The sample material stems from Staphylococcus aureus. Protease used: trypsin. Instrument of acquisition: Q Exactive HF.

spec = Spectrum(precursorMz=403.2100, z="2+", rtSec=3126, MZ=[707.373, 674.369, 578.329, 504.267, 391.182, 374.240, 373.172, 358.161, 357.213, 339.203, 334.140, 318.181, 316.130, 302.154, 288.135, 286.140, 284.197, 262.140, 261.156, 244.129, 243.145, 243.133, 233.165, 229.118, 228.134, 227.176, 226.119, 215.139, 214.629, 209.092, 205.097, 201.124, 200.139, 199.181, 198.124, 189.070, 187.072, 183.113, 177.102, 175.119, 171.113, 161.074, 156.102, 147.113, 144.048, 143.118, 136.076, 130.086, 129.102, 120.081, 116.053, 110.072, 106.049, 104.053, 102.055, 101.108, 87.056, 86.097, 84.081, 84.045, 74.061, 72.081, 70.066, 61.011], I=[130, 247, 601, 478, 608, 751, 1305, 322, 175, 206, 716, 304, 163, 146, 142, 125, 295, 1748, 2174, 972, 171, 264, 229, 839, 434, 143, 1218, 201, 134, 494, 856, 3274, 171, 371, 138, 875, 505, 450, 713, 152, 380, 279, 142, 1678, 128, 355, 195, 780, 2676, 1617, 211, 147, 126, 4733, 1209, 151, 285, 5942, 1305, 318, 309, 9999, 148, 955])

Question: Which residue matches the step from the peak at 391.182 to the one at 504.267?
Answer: That is a gap of 113.085, so it matches leucine or isoleucine (L/I) (residue mass 113.084).

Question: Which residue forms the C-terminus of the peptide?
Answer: K (lysine).

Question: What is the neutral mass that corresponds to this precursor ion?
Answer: With 1.00728 as the proton mass, (m/z − 1.00728) × 2 = 804.405 Da.

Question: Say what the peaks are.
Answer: 147.11: y1; 262.14: y2; 391.18: y3; 504.27: y4; 674.37: y6; 189.07: b2; 302.15: b3; 129.10: y1-H2O; 130.09: y1-NH3; 244.13: y2-H2O; 373.17: y3-H2O; 161.07: a2; 284.20: internal GLI; 358.16: internal IED; 84.05: Imm-E-H2O; 84.08: Imm-K-NH3; 86.10: Imm-L/I; 101.11: Imm-K; 102.06: Imm-E; 104.05: Imm-M

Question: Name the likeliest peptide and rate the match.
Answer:
* MGLIEDK (0.99)

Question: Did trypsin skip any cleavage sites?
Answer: No missed sites.